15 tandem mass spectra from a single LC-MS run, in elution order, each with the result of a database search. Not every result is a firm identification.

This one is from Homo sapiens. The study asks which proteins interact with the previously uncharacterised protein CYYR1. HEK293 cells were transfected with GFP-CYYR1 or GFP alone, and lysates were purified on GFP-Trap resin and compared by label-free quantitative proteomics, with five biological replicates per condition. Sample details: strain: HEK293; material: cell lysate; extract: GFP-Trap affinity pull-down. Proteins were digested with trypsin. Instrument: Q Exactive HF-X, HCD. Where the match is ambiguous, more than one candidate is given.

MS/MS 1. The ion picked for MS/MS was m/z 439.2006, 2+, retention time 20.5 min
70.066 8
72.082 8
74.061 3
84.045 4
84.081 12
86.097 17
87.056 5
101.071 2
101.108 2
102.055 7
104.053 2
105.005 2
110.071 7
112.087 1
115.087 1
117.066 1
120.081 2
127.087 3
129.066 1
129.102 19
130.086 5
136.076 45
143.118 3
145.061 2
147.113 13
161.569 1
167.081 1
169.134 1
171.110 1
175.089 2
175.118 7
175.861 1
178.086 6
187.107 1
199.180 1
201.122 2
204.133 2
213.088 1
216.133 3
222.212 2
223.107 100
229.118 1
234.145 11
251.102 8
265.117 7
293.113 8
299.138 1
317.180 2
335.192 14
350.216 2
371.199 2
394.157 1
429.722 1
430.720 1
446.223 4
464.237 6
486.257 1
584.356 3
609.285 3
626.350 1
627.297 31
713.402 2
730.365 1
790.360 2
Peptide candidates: {"SYYETSK": "near certain"}
Formula: C39H56N8O15
Cleavages seen: 6 of 6
Annotation:
  74.061 imm. T
  84.045 imm. E-H2O
  84.081 imm. K-NH3
  101.108 imm. K
  102.055 imm. E
  129.102 y1-H2O
  130.086 y1-NH3
  136.076 imm. Y
  147.113 y1
  216.133 y2-H2O
  223.107 a2
  234.145 y2
  251.102 b2
  265.117 int YE-CO
  293.113 int YE
  317.180 y3-H2O
  335.192 y3
  394.157 int YET
  446.223 y4-H2O
  464.237 y4
  609.285 y5-H2O
  627.297 y5
  790.360 y6

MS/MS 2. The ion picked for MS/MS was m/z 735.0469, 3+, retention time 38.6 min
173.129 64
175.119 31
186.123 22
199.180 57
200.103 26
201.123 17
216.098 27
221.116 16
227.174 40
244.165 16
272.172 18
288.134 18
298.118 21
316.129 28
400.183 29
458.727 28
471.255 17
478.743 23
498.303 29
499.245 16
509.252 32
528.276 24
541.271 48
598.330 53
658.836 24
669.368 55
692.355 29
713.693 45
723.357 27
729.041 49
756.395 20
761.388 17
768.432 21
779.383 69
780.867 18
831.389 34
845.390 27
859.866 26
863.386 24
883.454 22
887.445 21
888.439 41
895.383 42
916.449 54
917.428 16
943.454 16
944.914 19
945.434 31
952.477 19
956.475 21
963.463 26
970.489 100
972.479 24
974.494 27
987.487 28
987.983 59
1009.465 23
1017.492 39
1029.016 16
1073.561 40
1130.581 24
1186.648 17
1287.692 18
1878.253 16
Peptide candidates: {"RLIDSSGSASVLTHSSSGNSLK": "very likely"}
Formula: C90H155N29O35
Cleavages seen: 10 of 21
Annotation:
  216.098 int GSA
  458.727 y9²⁺
  478.743 b10-H2O²⁺
  498.303 b4
  509.252 y10²⁺
  528.276 b11-H2O²⁺
  658.836 y13²⁺
  692.355 y7
  729.041 precursor-H2O³⁺
  756.395 b15²⁺
  761.388 y8-H2O
  779.383 y8
  887.445 b9
  916.449 y9
  956.475 b10-H2O
  963.463 b20-H2O²⁺
  972.479 b20²⁺
  974.494 b10
  1017.492 y10
  1029.016 b21²⁺
  1073.561 b11
  1130.581 y11
  1186.648 b12
  1287.692 b13

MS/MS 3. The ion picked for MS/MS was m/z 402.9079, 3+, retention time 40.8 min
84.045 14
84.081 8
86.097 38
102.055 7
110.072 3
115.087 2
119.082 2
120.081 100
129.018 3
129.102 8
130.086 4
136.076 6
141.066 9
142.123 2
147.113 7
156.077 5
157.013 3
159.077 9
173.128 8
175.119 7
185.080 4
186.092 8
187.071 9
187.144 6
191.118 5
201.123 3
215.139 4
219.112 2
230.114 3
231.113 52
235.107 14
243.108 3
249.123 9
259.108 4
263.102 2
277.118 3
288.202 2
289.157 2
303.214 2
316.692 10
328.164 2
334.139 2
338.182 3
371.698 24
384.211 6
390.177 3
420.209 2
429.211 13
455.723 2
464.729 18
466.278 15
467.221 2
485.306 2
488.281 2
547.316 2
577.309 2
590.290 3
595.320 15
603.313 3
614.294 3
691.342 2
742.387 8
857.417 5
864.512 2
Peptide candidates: {"LTQYLKEIAK": "very likely"}
Formula: C56H95N13O16
Cleavages seen: 4 of 9
Annotation:
  84.045 imm. E-H2O
  84.081 imm. K-NH3
  86.097 imm. L/I
  102.055 imm. E
  129.102 y1-H2O
  130.086 y1-NH3
  136.076 imm. Y
  147.113 y1
  187.144 a2
  201.123 y2-NH3
  215.139 b2
  488.281 y8-NH3²⁺
  547.316 y9²⁺
  864.512 y7
Another precursor seems to contribute: EFADFEYRK, 3+, precursor 402.19. Ions: b2 277.118, y2 303.214, y3 466.278, y4 595.320, y5 742.387, y6 857.417

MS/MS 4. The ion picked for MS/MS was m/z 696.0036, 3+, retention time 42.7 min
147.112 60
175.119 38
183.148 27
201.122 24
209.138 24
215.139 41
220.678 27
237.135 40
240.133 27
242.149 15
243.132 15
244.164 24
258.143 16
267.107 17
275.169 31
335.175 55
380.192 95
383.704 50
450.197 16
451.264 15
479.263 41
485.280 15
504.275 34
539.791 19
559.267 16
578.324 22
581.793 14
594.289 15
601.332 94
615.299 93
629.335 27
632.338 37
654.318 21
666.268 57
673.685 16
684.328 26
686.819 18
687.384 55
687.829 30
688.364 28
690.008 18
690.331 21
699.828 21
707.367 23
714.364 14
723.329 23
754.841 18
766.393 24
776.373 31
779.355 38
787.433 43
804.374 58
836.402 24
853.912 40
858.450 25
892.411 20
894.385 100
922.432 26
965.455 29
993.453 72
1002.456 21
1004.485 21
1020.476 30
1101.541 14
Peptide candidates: {"LEHVVEEEKVDISEDGMK": "near certain"}
Formula: C88H144N22O34S
Cleavages seen: 14 of 17
Annotation:
  147.112 y1
  201.122 int IS
  209.138 int HV-CO
  215.139 a2
  237.135 int HV
  240.133 b4²⁺
  243.132 b2
  258.143 int EK
  267.107 int EH
  335.175 y3
  380.192 b3
  450.197 y4
  451.264 a4
  479.263 b4
  578.324 b5
  615.299 y16³⁺
  654.318 b11²⁺
  666.268 y6
  690.008 precursor-H2O³⁺
  690.331 y12²⁺
  707.367 b6
  754.841 y13²⁺
  779.355 y7
  804.374 y14²⁺
  836.402 b7
  853.912 y15²⁺
  894.385 y8
  922.432 y16²⁺
  965.455 b8
  993.453 y9

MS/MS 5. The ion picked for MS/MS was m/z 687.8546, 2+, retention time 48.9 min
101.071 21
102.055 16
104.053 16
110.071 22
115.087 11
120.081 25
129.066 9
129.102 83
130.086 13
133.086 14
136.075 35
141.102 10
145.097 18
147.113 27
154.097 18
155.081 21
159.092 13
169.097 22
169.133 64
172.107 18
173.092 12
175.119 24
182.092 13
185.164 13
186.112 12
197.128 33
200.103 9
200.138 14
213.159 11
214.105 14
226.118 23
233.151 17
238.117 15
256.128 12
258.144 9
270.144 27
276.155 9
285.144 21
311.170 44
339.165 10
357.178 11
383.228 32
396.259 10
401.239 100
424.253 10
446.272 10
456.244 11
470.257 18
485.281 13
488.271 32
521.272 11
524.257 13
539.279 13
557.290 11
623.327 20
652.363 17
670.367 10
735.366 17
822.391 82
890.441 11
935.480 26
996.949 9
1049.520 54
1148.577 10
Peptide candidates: {"GAPVNISSSDLTGR isolated at M+1": "very likely"}
Formula: C56H96N18O22
Cleavages seen: 8 of 13
Annotation:
  101.071 a2
  129.066 b2
  175.119 y1
  226.118 b3
  311.170 int PVN
  424.253 int PVNI
  446.272 y4
  623.327 y12²⁺
  735.366 y7
  822.391 y8
  935.480 y9
  1049.520 y10
  1148.577 y11

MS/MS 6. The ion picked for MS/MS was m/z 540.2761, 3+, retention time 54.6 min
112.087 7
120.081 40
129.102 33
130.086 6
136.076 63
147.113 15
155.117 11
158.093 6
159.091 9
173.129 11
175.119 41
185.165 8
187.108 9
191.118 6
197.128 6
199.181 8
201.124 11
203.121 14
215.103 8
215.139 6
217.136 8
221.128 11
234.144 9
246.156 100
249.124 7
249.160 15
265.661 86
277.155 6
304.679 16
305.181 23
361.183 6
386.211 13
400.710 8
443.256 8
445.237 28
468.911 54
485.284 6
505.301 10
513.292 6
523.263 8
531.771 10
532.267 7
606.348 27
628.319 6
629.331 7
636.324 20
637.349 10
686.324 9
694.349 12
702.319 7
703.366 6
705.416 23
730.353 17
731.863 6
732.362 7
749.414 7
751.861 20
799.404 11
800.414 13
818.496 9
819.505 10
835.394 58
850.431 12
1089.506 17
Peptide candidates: {"VDMLRDIMDAQRR": "very likely"}
Formula: C65H115N23O21S2
Cleavages seen: 4 of 12
Annotation:
  112.087 imm. R-NH3
  158.093 y1-NH3
  175.119 y1
  187.108 a2
  215.103 b2
  265.661 y4²⁺
  445.237 y7²⁺
  468.911 y11³⁺
  513.292 y4-NH3
  628.319 y5-NH3
  694.349 y11-NH3²⁺
  730.353 b6
  751.861 y12-NH3²⁺
  1089.506 b9

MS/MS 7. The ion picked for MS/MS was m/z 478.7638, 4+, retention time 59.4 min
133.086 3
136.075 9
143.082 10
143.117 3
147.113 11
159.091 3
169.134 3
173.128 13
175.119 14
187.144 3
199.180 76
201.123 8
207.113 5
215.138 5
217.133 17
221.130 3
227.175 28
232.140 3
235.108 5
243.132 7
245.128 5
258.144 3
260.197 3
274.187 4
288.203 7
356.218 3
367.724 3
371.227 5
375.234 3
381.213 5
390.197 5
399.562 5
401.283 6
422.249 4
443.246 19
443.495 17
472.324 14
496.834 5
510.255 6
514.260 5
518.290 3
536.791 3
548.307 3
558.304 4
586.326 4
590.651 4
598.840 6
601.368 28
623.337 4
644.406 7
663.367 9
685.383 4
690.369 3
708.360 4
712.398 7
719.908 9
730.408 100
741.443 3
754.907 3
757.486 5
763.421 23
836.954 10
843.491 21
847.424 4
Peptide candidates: {"AAPFSLEYRVFLKNEK": "near certain"}
Formula: C90H138N22O24
Cleavages seen: 9 of 15
Annotation:
  136.075 imm. Y
  143.082 b2
  147.113 y1
  258.144 y2-H2O
  381.213 y6-NH3²⁺
  390.197 y3
  399.562 y9³⁺
  443.246 y14⁴⁺
  443.495 y14⁴⁺+i
  518.290 y4
  558.304 y13³⁺
  590.651 y14³⁺
  598.840 y9²⁺
  663.367 y10²⁺
  719.908 y11²⁺
  754.907 y12-NH3²⁺
  763.421 y12²⁺
  836.954 y13²⁺
Another precursor seems to contribute: LLEEALLR, 2+, precursor 478.79. Ions: y1 175.119, b2 227.175, y2 288.203, b3 356.218, y3 401.283, y4 472.324, y5 601.368, y6 730.408, y7 843.491

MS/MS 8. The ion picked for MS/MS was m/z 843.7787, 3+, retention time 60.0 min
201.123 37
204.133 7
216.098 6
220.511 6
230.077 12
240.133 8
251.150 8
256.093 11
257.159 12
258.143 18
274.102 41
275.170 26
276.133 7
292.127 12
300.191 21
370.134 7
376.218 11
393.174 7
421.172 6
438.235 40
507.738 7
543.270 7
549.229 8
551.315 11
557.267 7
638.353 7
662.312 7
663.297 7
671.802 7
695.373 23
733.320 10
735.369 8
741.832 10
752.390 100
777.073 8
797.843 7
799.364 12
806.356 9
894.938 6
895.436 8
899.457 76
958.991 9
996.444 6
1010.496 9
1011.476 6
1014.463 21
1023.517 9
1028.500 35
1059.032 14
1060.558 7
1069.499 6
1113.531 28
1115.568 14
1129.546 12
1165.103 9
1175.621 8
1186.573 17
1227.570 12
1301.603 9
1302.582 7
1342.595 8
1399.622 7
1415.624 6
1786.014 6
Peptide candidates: {"SLVLAEKGSPEDKDSEIELLTAGK": "very likely"}
Formula: C109H185N27O41
Cleavages seen: 11 of 23
Annotation:
  201.123 b2
  204.133 y2
  257.159 y3-H2O
  258.143 y3-NH3
  275.170 y3
  300.191 b3
  376.218 y4
  735.369 b14²⁺
  777.073 y22³⁺
  894.938 y17²⁺
  895.436 y17²⁺+i
  958.991 y18²⁺
  1023.517 y19²⁺
  1059.032 y20²⁺
  1115.568 y21²⁺
  1165.103 y22²⁺
  1175.621 y11

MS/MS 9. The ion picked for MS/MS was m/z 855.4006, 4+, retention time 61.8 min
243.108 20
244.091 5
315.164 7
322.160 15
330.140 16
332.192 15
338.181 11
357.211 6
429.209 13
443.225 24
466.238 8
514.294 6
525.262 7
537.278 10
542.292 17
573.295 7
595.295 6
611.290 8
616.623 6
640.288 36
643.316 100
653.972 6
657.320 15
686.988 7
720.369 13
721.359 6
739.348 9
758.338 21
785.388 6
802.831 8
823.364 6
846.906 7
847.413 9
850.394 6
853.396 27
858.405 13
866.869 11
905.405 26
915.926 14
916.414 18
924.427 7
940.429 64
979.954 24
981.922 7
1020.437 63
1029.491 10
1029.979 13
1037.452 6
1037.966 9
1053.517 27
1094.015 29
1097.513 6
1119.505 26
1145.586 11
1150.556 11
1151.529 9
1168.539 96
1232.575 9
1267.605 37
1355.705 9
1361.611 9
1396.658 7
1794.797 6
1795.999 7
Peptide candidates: {"LLPERKEVEETDEM[Oxidation]DQVELVDFDPNQER": "very likely"}
Formula: C144H228N38O56S
Cleavages seen: 11 of 27
Annotation:
  322.160 y5²⁺
  357.211 int KEV
  643.316 y5
  720.369 b12²⁺
  758.338 y6
  858.405 b14²⁺
  905.405 y7
  915.926 b15²⁺
  979.954 b16²⁺
  981.922 y16-NH3²⁺
  1020.437 y8
  1029.491 b17²⁺
  1094.015 b18²⁺
  1119.505 y9
  1150.556 b19²⁺
  1232.575 y10
  1361.611 y11

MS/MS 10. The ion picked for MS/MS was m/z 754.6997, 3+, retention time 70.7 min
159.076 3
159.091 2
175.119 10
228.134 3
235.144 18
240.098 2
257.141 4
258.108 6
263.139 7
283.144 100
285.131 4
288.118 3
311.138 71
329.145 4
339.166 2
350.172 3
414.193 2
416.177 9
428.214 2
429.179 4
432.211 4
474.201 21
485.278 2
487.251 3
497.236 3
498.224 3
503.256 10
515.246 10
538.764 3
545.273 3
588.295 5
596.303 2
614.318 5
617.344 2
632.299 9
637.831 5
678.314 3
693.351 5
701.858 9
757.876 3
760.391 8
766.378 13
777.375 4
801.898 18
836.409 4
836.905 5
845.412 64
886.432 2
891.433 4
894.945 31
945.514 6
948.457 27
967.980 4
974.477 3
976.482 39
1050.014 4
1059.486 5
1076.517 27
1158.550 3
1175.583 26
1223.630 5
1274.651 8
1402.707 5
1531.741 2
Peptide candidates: {"YFYVSAEQVVQGMKEAQER": "near certain"}
Formula: C100H152N26O32S
Cleavages seen: 16 of 18
Annotation:
  159.076 int SA
  175.119 y1
  228.134 int QV
  235.144 int YV-CO
  240.098 int EQ-H2O
  258.108 int EQ
  263.139 int YV
  283.144 a2
  288.118 int SAE
  311.138 b2
  329.145 int AEQ
  350.172 int YVS
  416.177 int SAEQ
  428.214 int AEQV
  474.201 b3
  497.236 int FYVS
  503.256 y4
  538.764 y9²⁺
  588.295 y10²⁺
  632.299 y5
  637.831 y11²⁺
  693.351 y12-NH3²⁺
  701.858 y12²⁺
  760.391 y6
  766.378 y13²⁺
  801.898 y14²⁺
  836.409 y15-H2O²⁺
  836.905 y15-NH3²⁺
  845.412 y15²⁺
  886.432 y16-NH3²⁺
  891.433 y7
  894.945 y16²⁺
  948.457 y8
  976.482 y17²⁺
  1050.014 y18²⁺
  1059.486 y9-NH3
  1076.517 y9
  1158.550 y10-NH3
  1175.583 y10
  1274.651 y11
  1402.707 y12
  1531.741 y13

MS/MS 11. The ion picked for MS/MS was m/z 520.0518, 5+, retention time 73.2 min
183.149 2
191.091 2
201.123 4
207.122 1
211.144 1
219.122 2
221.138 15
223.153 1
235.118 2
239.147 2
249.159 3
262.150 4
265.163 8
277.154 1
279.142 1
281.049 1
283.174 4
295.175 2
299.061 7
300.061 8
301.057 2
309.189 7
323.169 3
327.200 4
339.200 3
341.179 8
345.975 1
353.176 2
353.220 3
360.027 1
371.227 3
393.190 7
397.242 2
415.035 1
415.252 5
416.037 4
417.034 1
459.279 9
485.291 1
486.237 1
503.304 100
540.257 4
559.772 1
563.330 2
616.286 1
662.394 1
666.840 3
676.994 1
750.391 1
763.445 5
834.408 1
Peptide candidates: {"GGFHEDQWEKEFEKVPLFMSR": "toss-up"}
Annotation:
  191.091 b4-H2O²⁺
  262.150 y2
  393.190 y3
  540.257 y4
  616.286 b15³⁺
  750.391 y6

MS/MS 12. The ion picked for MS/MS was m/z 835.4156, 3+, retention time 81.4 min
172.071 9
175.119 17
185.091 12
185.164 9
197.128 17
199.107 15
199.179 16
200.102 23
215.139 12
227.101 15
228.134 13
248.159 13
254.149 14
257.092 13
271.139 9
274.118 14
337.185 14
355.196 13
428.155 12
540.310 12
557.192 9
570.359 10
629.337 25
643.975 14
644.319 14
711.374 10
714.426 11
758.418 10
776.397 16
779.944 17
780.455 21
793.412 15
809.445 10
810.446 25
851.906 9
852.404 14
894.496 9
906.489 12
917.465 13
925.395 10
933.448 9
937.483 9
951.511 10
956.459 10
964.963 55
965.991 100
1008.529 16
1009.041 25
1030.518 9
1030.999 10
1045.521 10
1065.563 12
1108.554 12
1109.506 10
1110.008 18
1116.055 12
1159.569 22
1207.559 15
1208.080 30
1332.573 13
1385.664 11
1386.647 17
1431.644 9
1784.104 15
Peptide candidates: {"WSGNEPTDEFSDLPLRVAEITK": "very likely"}
Formula: C111H170N28O38
Cleavages seen: 8 of 21
Annotation:
  248.159 y2
  274.118 b2
  428.155 b4-NH3
  557.192 b5-NH3
  570.359 y10²⁺
  809.445 y14²⁺
  917.465 y16²⁺
  965.991 y17²⁺
  1030.518 y18²⁺
  1116.055 y20²⁺
  1159.569 y21²⁺

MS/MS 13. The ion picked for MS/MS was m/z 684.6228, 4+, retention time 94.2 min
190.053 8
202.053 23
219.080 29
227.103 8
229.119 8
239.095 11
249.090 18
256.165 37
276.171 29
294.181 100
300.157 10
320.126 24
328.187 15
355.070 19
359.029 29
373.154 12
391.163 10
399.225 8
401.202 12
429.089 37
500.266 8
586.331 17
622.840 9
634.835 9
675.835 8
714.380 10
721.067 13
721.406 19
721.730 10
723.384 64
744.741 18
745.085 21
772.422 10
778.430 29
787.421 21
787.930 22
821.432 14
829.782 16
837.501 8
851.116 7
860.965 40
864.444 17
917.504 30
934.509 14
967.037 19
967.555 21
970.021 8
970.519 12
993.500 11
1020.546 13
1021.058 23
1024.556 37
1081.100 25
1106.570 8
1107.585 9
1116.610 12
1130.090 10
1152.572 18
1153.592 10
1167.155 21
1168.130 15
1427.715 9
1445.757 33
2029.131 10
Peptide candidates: {"ALAM[Oxidation]TALDVIFKPELLEGIREDFK": "near certain"}
Formula: C125H203N29O37S
Cleavages seen: 15 of 23
Annotation:
  219.080 int AM[Oxidation]
  227.103 int PE
  229.119 int LD
  249.090 int M[Oxidation]T
  256.165 b3
  276.171 y2-H2O
  294.181 y2
  320.126 int AM[Oxidation]T
  328.187 int LDV
  391.163 int AM[Oxidation]TA
  399.225 int ALDV
  401.202 int TALD
  714.380 y12-H2O²⁺
  721.067 y18³⁺
  721.406 y18³⁺+i
  723.384 y12²⁺
  744.741 y19³⁺
  778.430 y20³⁺
  787.421 y13²⁺
  787.930 y13²⁺+i
  851.116 y22³⁺
  860.965 y14²⁺
  864.444 y7
  917.504 y15²⁺
  967.037 y16²⁺
  993.500 y8
  1024.556 y17²⁺
  1081.100 y18²⁺
  1106.570 y9
  1116.610 y19²⁺
  1167.155 y20²⁺
  1445.757 y12

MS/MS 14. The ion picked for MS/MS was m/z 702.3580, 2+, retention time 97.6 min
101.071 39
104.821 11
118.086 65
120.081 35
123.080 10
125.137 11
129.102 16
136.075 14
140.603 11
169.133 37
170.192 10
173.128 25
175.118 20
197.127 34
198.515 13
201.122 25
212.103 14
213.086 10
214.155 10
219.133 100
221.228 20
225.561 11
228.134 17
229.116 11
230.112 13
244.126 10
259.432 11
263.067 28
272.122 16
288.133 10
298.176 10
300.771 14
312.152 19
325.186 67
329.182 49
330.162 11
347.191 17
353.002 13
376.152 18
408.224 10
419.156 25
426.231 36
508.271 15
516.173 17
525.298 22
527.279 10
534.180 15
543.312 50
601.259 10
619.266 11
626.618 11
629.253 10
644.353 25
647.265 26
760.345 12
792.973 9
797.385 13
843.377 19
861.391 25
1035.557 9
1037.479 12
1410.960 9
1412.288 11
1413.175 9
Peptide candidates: {"DGVM[Oxidation]DLLTPVQTV": "near certain"}
Formula: C60H102N14O22S
Cleavages seen: 9 of 12
Annotation:
  101.071 imm. Q
  118.086 y1
  169.133 int PV-CO
  197.127 int PV
  201.122 y2-H2O
  212.103 int QT-H2O
  219.133 y2
  228.134 int VQ
  229.116 int DL
  230.112 int QT
  244.126 a3
  263.067 int M[Oxidation]D
  272.122 b3
  298.176 int TPV
  325.186 int PVQ
  329.182 y3-H2O
  330.162 y3-NH3
  347.191 y3
  376.152 int M[Oxidation]DL
  419.156 b4
  426.231 int TPVQ
  516.173 b5-H2O
  525.298 y5-H2O
  534.180 b5
  543.312 y5
  629.253 b6-H2O
  644.353 y6
  647.265 b6
  760.345 b7
  843.377 b8-H2O
  861.391 b8

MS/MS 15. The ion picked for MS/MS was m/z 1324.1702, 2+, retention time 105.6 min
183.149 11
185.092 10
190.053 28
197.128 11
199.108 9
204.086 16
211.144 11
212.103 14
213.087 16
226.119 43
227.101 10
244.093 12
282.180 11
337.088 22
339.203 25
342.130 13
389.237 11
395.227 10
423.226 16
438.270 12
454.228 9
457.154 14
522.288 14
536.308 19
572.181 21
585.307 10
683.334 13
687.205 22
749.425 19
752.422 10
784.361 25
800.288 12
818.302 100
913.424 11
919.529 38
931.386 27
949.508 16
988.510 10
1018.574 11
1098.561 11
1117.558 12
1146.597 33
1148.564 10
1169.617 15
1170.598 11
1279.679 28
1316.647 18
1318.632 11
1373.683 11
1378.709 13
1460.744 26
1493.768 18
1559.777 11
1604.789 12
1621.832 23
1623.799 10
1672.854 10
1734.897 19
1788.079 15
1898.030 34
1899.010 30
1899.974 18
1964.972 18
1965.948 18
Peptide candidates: {"AVENPTATEIQDVCSAVGLNVFLEK": "very likely"}
Formula: C115H187N29O40S
Cleavages seen: 11 of 24
Annotation:
  389.237 y3
  536.308 y4
  683.334 b7
  749.425 y6
  913.424 b9
  919.529 y8
  1018.574 y9
  1117.558 y21²⁺
  1279.679 y12
  1493.768 y14
  1604.789 y15-NH3
  1621.832 y15
  1734.897 y16
  1964.972 y18